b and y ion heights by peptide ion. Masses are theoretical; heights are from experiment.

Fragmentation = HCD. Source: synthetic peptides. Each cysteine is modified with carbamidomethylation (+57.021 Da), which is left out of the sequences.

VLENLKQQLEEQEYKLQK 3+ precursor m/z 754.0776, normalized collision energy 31
(213.160,999) [b2];(1024.537,999) [y16(2+)];(960.015,629) [y15(2+)];(1065.557,559) [y8];
(679.414,400) [y5];(1194.600,390) [y9];(342.202,380) [b3];(388.255,370) [y3];
(936.515,340) [y7];(147.113,330) [y1];(782.404,290) [y12(2+)];(808.456,280) [y6];
(1081.079,240) [y17(2+)];(516.350,230) [y4];(533.282,200) [y8(2+)];(718.375,200) [y11(2+)];
(275.171,150) [y2];(1307.684,150) [y10];(654.346,120) [y10(2+)];(902.994,110) [y14(2+)];
(872.941,100) [b14(2+)]

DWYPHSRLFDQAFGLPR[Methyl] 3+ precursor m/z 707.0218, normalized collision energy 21
(827.944,999) [y14(2+)];(758.852,290) [b12(2+)];(302.114,260) [b2];(603.361,150) [y5];
(465.177,130) [b3];(832.386,130) [b13(2+)];(909.476,130) [y15(2+)];(456.293,120) [y4];
(723.333,110) [b11(2+)];(659.304,100) [b10(2+)];(917.484,80) [y8];(601.791,70) [b9(2+)];
(674.398,70) [y6];(710.888,50) [y12(2+)];(802.457,50) [y7];(286.187,20) [y2];
(528.257,20) [b8(2+)];(667.372,20) [y11(2+)];(779.418,20) [y13(2+)];(1064.552,20) [y9];
(399.271,10) [y3]

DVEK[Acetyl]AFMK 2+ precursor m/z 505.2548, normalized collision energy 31
(795.407,999) [y6];(666.364,340) [y5];(496.259,280) [y4];(215.103,270) [b2];
(425.222,210) [y3];(278.153,170) [y2];(147.113,160) [y1];(344.145,30) [b3];
(447.741,30) [y7(2+)];(585.288,30) [b5];(398.207,20) [y6(2+)];(514.251,20) [b4];
(333.686,10) [y5(2+)];(732.356,10) [b6]

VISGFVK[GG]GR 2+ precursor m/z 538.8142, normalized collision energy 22
(864.469,999) [y7];(213.160,340) [b2];(432.738,300) [y7(2+)];(777.437,140) [y6];
(573.347,130) [y4];(489.280,100) [y8(2+)];(474.278,90) [y3];(232.140,60) [y2];
(300.192,60) [b3];(175.119,40) [y1];(504.282,40) [b5];(845.488,30) [b7];
(603.350,20) [b6];(977.553,20) [y8]

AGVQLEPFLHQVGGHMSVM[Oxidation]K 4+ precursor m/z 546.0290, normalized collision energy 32
(528.599,999) [y14(3+)];(792.395,639) [y14(2+)];(228.134,340) [b3];(613.792,300) [y11(2+)];
(670.334,170) [y12(2+)];(480.249,140) [y4];(862.391,140) [y8];(294.148,130) [y2];
(611.289,130) [y5];(743.868,120) [y13(2+)];(961.459,90) [y9];(356.193,80) [b4];
(545.263,80) [y10(2+)];(129.066,70) [b2];(147.113,70) [y1];(1089.518,70) [y10];
(374.678,60) [y6(2+)];(409.530,60) [y11(3+)];(481.233,60) [y9(2+)];(856.916,60) [y15(2+)];
(431.699,40) [y8(2+)];(496.248,40) [y13(3+)];(913.458,40) [y16(2+)];(393.217,30) [y3];
(403.188,30) [y7(2+)];(447.225,30) [y12(3+)];(469.277,30) [b5];(609.308,30) [y16(3+)];
(805.370,30) [y7];(1226.577,30) [y11];(748.348,20) [y6];(977.487,10) [y17(2+)]

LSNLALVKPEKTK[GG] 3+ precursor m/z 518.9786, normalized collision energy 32
(716.394,999) [y5];(721.422,679) [y12(2+)];(844.489,440) [y6];(564.343,390) [y9(2+)];
(943.557,310) [y7];(677.906,300) [y11(2+)];(315.166,240) [b3];(620.885,200) [y10(2+)];
(1056.641,190) [y8];(201.123,170) [b2];(362.203,150) [y2];(1127.678,140) [y9];
(261.156,120) [y1];(422.748,120) [y6(2+)];(499.287,120) [b5];(490.298,110) [y3];
(528.824,110) [y8(2+)];(358.701,60) [y5(2+)];(472.282,50) [y7(2+)];(619.341,40) [y4];
(428.250,20) [b4];(612.372,10) [b6]

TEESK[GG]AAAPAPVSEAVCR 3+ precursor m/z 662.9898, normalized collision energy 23
(459.229,999) [y8(2+)];(917.451,709) [y8];(543.274,579) [y10(2+)];(902.421,420) [b8];
(1070.511,410) [b10];(721.330,390) [y6];(1085.541,230) [y10];(535.759,200) [b10(2+)];
(878.936,190) [y16(2+)];(231.098,130) [b2];(578.793,120) [y11(2+)];(500.241,110) [b9(2+)];
(634.298,110) [y5];(820.398,110) [y7];(831.384,110) [b7];(505.255,100) [y4];
(451.714,90) [b8(2+)];(584.286,90) [b11(2+)];(988.488,70) [y9];(814.415,60) [y15(2+)];
(434.218,50) [y3];(633.820,50) [b12(2+)];(360.140,40) [b3];(760.347,40) [b6];
(416.196,30) [b7(2+)];(494.748,30) [y9(2+)];(677.336,30) [b13(2+)];(689.310,30) [b5];
(770.899,30) [y14(2+)];(1156.578,30) [y11];(335.150,20) [y2];(361.169,20) [y6(2+)];
(649.830,20) [y13(2+)];(777.376,20) [b15(2+)];(999.474,20) [b9];(175.119,10) [y1];
(614.311,10) [y12(2+)];(1227.615,10) [y12];(1266.632,10) [b12]

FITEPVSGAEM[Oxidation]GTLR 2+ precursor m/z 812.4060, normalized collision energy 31
(1133.562,999) [y11];(937.441,519) [y9];(567.285,509) [y11(2+)];(261.160,500) [b2];
(362.207,240) [b3];(850.409,230) [y8];(1363.652,190) [y13];(1036.509,110) [y10];
(1262.604,90) [y12];(491.250,80) [b4];(722.350,70) [y6];(593.308,60) [y5];
(793.387,60) [y7];(175.119,50) [y1];(446.272,50) [y4];(469.224,40) [y9(2+)];
(288.203,20) [y2];(389.251,10) [y3];(518.758,10) [y10(2+)];(588.303,10) [b5]

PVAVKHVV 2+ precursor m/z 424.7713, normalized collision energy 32
(354.214,999) [y3];(652.414,939) [y6];(197.128,809) [b2];(268.166,460) [b3];
(482.309,360) [y4];(751.482,360) [y7];(366.232,280) [b7(2+)];(217.155,190) [y2];
(581.377,180) [y5];(367.234,160) [b4];(316.698,150) [b6(2+)];(376.245,90) [y7(2+)];
(495.329,90) [b5];(326.711,80) [y6(2+)];(118.086,70) [y1];(632.388,40) [b6];
(731.456,20) [b7]

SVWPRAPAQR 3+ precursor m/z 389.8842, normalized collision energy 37
(398.233,999) [y7(2+)];(175.119,749) [y1];(491.272,619) [y8(2+)];(542.305,440) [y5];
(471.267,390) [y4];(187.108,120) [b2];(349.706,90) [y6(2+)];(303.178,60) [y2];
(236.137,40) [y4(2+)];(540.807,40) [y9(2+)];(626.341,20) [b5];(697.378,20) [b6];
(795.458,20) [y7]

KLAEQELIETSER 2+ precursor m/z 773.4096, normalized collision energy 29
(1304.633,999) [y11];(1104.553,539) [y9];(976.495,450) [y8];(621.284,440) [y5];
(847.452,430) [y7];(734.368,390) [y6];(1233.596,380) [y10];(1417.717,370) [y12];
(492.241,270) [y4];(925.535,200) [b8];(175.119,190) [y1];(313.223,190) [b3];
(242.186,180) [b2];(812.451,180) [b7];(442.266,170) [b4];(699.367,160) [b6];
(1054.578,130) [b9];(391.194,100) [y3];(570.325,80) [b5];(709.362,70) [y12(2+)];
(1155.626,20) [b10];(1371.700,20) [b12]

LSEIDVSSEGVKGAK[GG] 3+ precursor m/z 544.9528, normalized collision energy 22
(760.384,999) [y14(2+)];(716.868,809) [y13(2+)];(201.123,500) [b2];(652.346,430) [y12(2+)];
(595.804,410) [y11(2+)];(538.291,360) [y10(2+)];(673.399,300) [y6];(488.757,260) [y9(2+)];
(261.156,250) [y1];(976.506,180) [y9];(330.166,170) [b3];(889.474,170) [y8];
(657.345,120) [b6];(443.250,110) [b4];(558.277,110) [b5];(517.309,100) [y4];
(389.214,90) [y3];(616.378,90) [y5];(802.442,90) [y7];(445.241,70) [y8(2+)]

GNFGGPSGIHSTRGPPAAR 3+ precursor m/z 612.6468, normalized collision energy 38
(759.400,999) [y16(2+)];(702.379,549) [y14(2+)];(730.889,529) [y15(2+)];(653.852,380) [y13(2+)];
(610.336,290) [y12(2+)];(172.072,250) [b2];(175.119,240) [y1];(525.284,220) [y10(2+)];
(832.934,200) [y17(2+)];(568.320,130) [y6];(456.754,90) [y9(2+)];(581.826,90) [y11(2+)];
(511.299,60) [y5];(319.140,50) [b3];(413.238,30) [y8(2+)];(414.246,30) [y4]